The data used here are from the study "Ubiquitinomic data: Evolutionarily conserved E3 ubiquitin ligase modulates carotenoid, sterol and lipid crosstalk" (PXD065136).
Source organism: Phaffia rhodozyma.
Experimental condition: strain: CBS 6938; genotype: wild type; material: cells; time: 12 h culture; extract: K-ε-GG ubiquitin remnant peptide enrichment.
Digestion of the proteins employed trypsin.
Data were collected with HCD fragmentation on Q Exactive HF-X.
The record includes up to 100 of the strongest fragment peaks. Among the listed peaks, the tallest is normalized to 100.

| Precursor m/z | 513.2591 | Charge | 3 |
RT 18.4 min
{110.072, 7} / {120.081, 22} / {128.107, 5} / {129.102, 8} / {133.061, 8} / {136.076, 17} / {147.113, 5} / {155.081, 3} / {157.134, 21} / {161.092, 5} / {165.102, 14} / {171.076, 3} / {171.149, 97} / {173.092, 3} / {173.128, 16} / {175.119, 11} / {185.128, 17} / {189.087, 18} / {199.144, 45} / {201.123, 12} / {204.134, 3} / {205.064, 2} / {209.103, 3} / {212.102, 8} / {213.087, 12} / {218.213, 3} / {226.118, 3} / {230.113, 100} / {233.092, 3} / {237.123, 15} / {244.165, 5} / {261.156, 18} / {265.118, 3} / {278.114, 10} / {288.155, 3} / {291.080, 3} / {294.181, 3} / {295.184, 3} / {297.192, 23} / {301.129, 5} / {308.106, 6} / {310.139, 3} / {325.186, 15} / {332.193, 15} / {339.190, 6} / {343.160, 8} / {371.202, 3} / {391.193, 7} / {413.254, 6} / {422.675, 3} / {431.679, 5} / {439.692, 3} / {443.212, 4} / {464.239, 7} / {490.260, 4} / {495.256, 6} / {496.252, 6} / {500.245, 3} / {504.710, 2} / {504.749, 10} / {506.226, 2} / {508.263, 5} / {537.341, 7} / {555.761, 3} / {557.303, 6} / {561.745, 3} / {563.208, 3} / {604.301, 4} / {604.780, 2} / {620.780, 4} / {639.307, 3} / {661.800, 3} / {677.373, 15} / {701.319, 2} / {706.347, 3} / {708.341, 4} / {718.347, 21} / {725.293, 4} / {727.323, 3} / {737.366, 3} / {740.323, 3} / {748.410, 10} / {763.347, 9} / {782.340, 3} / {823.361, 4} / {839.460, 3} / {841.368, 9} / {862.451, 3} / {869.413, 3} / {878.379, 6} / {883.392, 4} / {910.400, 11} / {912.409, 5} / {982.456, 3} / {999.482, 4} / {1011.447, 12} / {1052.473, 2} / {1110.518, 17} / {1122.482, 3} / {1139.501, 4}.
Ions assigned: {"230.113": "y2", "171.149": "a2", "199.144": "b2", "213.087": "y2-NH3", "133.061": "y1", "212.102": "y2-H2O", "110.072": "imm(H)", "508.263": "internal HK[+114.0429]Q", "620.780": "y10^2", "1139.501": "y9", "737.366": "y5", "661.800": "y11-NH3^2", "288.155": "internal VTS", "1122.482": "y9-NH3", "561.745": "y9-NH3^2", "1052.473": "y8"}
Ranking:
  VVVTSDAEHK[+114.0429]QPN - confident
Mods: a diglycine remnant of ubiquitin on K10 | Chemical formula: C64H104N20O24 | Precursor mass error: +1.5 ppm | Matched intensity: 34% | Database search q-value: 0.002 | Measured neutral mass: 1536.755 Da | Order taken from the database: D6-E8, H9-Q11